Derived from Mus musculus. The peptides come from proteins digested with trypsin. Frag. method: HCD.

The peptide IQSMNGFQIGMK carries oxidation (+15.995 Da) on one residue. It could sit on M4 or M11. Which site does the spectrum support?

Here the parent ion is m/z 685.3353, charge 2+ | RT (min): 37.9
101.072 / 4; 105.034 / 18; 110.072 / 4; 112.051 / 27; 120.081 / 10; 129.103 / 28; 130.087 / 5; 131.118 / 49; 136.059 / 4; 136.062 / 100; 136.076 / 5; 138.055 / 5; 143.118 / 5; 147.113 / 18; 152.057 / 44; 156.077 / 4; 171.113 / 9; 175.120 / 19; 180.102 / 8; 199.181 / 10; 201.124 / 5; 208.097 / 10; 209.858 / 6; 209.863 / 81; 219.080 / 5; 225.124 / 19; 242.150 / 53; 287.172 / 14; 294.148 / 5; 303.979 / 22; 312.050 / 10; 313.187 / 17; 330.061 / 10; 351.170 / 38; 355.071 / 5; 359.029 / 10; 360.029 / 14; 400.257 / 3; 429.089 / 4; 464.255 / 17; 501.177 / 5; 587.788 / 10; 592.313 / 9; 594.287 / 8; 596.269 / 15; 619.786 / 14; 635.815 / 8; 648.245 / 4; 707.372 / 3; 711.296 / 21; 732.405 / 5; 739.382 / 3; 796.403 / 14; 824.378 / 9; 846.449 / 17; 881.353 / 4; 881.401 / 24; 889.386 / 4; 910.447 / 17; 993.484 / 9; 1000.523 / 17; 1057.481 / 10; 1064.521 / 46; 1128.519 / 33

The modified site is M11, giving IQSMNGFQIGM[Oxidation]K. Localization to M11 is in line with y3 at 351.170, y4 at 464.255 and y8 at 910.447; localization to M4 is not.

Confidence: confident, 99%
Ion assignments:
- 101.07: immonium Q
- 120.08: immonium F
- 129.10: y1-H2O
- 130.09: y1-NH3
- 147.11: y1
- 225.12: b2-NH3
- 242.15: b2
- 287.17: y3-CH4SO
- 294.15: y2
- 351.17: y3
- 400.26: y4-CH4SO
- 464.26: y4
- 592.31: y5
- 619.79: y11-H2O++
- 732.41: y7-CH4SO
- 739.38: y6
- 796.40: y7
- 846.45: y8-CH4SO
- 889.39: b8-NH3
- 910.45: y8
- 1064.52: y10-CH4SO
- 1128.52: y10